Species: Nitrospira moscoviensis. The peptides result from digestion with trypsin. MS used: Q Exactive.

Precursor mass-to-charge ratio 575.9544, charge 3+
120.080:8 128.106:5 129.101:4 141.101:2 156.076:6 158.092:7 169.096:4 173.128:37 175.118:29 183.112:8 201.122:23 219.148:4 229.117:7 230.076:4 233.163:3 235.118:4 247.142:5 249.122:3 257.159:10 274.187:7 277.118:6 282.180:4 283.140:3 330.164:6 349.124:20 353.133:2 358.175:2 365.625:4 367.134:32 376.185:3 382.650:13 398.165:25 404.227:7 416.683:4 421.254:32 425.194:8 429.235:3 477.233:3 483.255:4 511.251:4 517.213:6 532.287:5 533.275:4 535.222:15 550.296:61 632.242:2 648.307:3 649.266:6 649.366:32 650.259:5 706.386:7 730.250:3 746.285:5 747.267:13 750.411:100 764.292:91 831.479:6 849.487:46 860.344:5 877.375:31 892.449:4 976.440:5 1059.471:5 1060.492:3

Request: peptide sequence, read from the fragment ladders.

Neutral mass 1724.841 Da (precursor m/z 575.9544, 3+).

y series, C-terminal end first, starting from the mass of water plus a proton (19.018):
y1 175.118: +156.100 = R
y2 274.187: +99.069 = V
y3 421.254: +147.067 = F
y4 550.296: +129.042 = E
y5 649.366: +99.070 = V
y6 750.411: +101.045 = T
y7 849.487: +99.076 = V
Beyond the last y ion, up to the whole peptide (MH+): 876.36 = unidentified residues

We read the b series from the N-terminus, starting from a proton (1.007):
b2 230.076: +229.069 = a mass that would fit D + N
b3 367.134: +137.058 = H
b5 535.222: +168.088 = a mass that would fit A + P
b6 649.266: +114.044 = N
b7 764.292: +115.026 = D
b8 877.375: +113.083 = L/I
b9 976.440: +99.065 = V

What the steps support is [229.069 Da]H[168.088 Da]NDLVTVEFVR; they leave the rest open. Each L may be isoleucine.

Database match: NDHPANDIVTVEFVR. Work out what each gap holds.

ND accounts for the 229.069 gap (calc. 229.070).
PA accounts for the 168.088 gap (calc. 168.090).
Calculated mass 1724.848 Da; observed 1724.841 Da.

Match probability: 0.99
Peak labels: imm. F = 120.080, int PA-CO = 141.101, y(1)-NH3 = 158.092, int PA = 169.096, int VT-CO = 173.128, y(1) = 175.118, int VT-H2O = 183.112, int VT = 201.122, int FV-CO = 219.148, int DI = 229.117, b(2) = 230.076, int HP = 235.118, int FV = 247.142, int EF-CO = 249.122, y(2)-NH3 = 257.159, y(2) = 274.187, int EF = 277.118, int PAN = 283.140, int TVE = 330.164, b(3)-H2O = 349.124, int VEF-H2O = 358.175, b(3) = 367.134, int VEF = 376.185, b(7)^2 = 382.650, int PAND = 398.165, y(3)-NH3 = 404.227, y(3) = 421.254, int DIVT = 429.235, int TVEF = 477.233, int PANDI = 511.251, b(5)-H2O = 517.213, y(4)-H2O = 532.287, b(5) = 535.222, y(4) = 550.296, b(6)-NH3 = 632.242, b(6) = 649.266, y(5) = 649.366, b(7)-H2O = 746.285, b(7)-NH3 = 747.267, y(6) = 750.411, b(7) = 764.292, y(7) = 849.487, b(8)-NH3 = 860.344, b(8) = 877.375, b(9) = 976.440, b(10)-H2O = 1059.471